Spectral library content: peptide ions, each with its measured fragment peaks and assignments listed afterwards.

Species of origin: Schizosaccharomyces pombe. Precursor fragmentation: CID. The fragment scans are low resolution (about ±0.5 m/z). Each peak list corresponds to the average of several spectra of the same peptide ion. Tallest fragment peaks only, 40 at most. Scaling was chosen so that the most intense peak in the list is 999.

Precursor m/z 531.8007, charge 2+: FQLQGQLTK
-----
787.50:999 (y(7))
514.40:380
276.10:340 (b(2))
674.40:265 (y(6))
522.60:249 (prec-H2O^2)
546.20:207 (y(5))
523.10:196
788.50:151 (y(7) M+1)
389.20:95 (b(3))
259.10:91 (b(2)-NH3)
496.00:89
517.30:57 (b(4))
657.40:51 (y(6)-NH3)
361.20:41
916.40:39 (b(8))
242.10:37
248.20:37
815.40:36 (b(7))
525.10:36
519.70:32
675.40:32 (y(6) M+1)
449.30:31
547.30:27 (y(5) M+1)
165.10:27
798.40:26 (b(7)-NH3)
489.10:25
898.40:25
458.40:24 (y(8)^2)
718.30:24
656.40:23 (y(6)-H2O)
496.90:22
499.50:21
769.50:21 (y(7)-H2O)
802.20:20
505.60:20
500.30:19
277.20:18
571.40:18
899.50:18
515.60:17
-----
Match probability: 99%

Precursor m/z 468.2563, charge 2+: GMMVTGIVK
-----
747.50:999 (y(7))
616.40:568 (y(6))
517.30:524 (y(5))
374.30:433 (y(7)^2)
419.30:171 (b(4))
416.40:167 (y(4))
320.20:165 (b(3))
189.00:120 (b(2))
275.20:117
520.30:114 (b(5))
748.60:91 (y(7) M+1)
391.30:70
690.40:60 (b(7))
789.40:59 (b(8))
617.40:55 (y(6) M+1)
161.00:53 (a(2))
716.50:52
691.60:43
427.10:39
380.80:39
550.90:35
555.50:34
518.40:32 (y(5) M+1)
729.50:31 (y(7)-H2O)
641.40:31
246.30:30 (y(2))
535.40:28
502.30:28 (b(5)-H2O)
566.10:27
365.50:27
521.10:25
356.60:25
496.20:25
439.90:25 (y(8)^2)
542.00:24
584.40:23
561.90:22
608.90:22
444.40:22
546.30:22
-----
Match probability: 99%

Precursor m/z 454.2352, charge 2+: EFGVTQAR
-----
475.30:999 (y(4))
415.20:468 (b(4)-H2O)
445.30:370 (prec-H2O^2)
387.20:179
436.30:157
631.40:85 (y(6))
374.20:83 (y(3))
246.20:81 (y(2))
516.20:75 (b(5)-H2O)
476.30:33 (y(4) M+1)
433.30:32 (b(4))
442.50:32
715.40:31 (b(7)-H2O)
644.20:25 (b(6)-H2O)
416.20:24 (b(4)-H2O M+1)
437.40:24
446.50:20
175.20:20 (y(1))
498.20:19
307.20:19
626.20:18
427.50:18
277.20:18 (b(2))
259.10:17 (b(2)-H2O)
316.20:17
574.40:16
249.10:14
231.20:14
410.30:11
-----
Match probability: 99%